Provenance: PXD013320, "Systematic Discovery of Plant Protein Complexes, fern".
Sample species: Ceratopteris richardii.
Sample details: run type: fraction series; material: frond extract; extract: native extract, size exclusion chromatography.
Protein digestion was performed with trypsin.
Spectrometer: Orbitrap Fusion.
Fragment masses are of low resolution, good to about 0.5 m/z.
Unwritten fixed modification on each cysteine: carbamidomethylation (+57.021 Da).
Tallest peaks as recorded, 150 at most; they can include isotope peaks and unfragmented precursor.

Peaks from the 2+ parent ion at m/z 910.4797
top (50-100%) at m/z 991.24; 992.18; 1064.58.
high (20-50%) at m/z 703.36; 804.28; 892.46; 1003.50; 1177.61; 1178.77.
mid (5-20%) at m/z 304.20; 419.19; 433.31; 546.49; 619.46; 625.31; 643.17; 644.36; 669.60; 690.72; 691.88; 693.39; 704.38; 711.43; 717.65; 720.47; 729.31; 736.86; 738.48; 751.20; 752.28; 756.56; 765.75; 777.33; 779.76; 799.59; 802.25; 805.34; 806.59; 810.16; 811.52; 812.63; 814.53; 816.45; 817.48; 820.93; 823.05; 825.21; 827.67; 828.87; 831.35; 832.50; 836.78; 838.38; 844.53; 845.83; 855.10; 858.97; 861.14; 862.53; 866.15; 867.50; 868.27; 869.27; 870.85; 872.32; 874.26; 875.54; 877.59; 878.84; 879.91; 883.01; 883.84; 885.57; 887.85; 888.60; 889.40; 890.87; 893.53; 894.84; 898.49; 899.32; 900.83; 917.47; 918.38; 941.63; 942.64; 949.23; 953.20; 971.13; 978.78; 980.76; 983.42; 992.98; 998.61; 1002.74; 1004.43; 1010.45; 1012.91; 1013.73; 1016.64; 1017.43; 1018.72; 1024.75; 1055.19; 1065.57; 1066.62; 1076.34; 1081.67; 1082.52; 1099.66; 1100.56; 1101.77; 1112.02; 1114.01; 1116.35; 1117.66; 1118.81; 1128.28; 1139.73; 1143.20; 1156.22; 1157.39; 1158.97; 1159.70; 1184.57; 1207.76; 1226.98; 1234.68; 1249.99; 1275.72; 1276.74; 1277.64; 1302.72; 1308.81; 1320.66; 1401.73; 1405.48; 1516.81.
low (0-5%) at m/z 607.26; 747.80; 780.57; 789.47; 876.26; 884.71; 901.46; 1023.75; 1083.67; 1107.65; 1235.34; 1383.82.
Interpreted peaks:
304.20,y2 +ER
419.19,y3 +D
703.36,y6 +GQV
804.28,y7 +T
917.47,y8 +L
1064.58,y9 +F
1177.61,y10 +L
1276.74,y11 +V
816.45,y15++
756.56,b8
1016.64,b10 +FL
1117.66,b11 +T
1302.72,b13 +GQ
1401.73,b14 +V
1516.81,b15 +D
1159.70,y10-H2O
625.31,b7-H2O
738.48,b8-H2O
885.57,b9-H2O
998.61,b10-H2O
1099.66,b11-H2O
1383.82,b14-H2O
875.54,a9
704.38,y6 iso1
805.34,y7 iso1
918.38,y8 iso1
1065.57,y9 iso1
1118.81,b11 iso1
1178.77,y10 iso1
1277.64,y11 iso1
Peptide call: STIGGQVLFLTGQVDER (confidence 99%)
Modifications: none; Elemental formula: C79H130N22O27; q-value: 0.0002; Protein's organism: Ceratopteris richardii